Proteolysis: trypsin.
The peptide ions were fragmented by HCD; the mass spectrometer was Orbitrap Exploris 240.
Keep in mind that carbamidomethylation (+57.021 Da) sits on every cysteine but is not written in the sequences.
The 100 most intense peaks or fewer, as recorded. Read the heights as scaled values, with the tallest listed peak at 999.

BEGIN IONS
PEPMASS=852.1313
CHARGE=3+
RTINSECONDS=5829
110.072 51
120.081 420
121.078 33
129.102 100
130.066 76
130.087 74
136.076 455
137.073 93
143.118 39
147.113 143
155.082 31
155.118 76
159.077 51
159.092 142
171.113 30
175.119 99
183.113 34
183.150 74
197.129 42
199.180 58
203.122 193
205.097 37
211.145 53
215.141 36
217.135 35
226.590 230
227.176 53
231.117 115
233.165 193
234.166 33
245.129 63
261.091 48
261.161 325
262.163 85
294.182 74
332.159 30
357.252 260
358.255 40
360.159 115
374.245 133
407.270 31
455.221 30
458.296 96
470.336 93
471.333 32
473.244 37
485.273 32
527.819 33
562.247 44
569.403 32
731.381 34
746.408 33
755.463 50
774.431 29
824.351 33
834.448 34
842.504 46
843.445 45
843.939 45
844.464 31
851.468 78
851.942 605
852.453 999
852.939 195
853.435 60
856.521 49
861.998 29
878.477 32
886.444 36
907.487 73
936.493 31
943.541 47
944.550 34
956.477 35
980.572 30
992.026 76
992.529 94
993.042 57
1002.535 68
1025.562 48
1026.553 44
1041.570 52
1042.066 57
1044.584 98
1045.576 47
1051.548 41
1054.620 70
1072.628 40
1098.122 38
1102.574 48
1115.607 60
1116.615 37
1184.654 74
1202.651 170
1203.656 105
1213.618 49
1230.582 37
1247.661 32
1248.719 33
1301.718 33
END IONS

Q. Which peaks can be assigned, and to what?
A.
m/z 147.11: y1 +K
m/z 294.18: y2 +F
m/z 407.27: y3 +L
m/z 1248.72: y9
m/z 746.41: y11(2+) +GW
m/z 878.48: y13(2+) +YT
m/z 992.03: y16(2+) +GLG
m/z 1041.57: y17(2+) +V
m/z 1098.12: y18(2+) +L
m/z 231.12: b2 +VM
m/z 360.16: b3 +E
m/z 473.24: b4 +L
m/z 936.49: b16(2+)
m/z 129.10: y1-H2O
m/z 130.09: y1-NH3
m/z 1102.57: b11-H2O
m/z 203.12: a2
m/z 332.16: a3
m/z 374.25: internal-LLF
m/z 120.08: imm. F
m/z 136.08: imm. Y
m/z 159.09: imm. W
m/z 992.53: y16(2+) isotope
m/z 1042.07: y17(2+) isotope

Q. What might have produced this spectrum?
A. VMELVGLGYTGWFVYRYLLFK
Match probability: 0.99

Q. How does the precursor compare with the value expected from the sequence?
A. Computed m/z 852.1237, giving +8.9 ppm error.

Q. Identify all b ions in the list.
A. b2, b3, b4 and b16.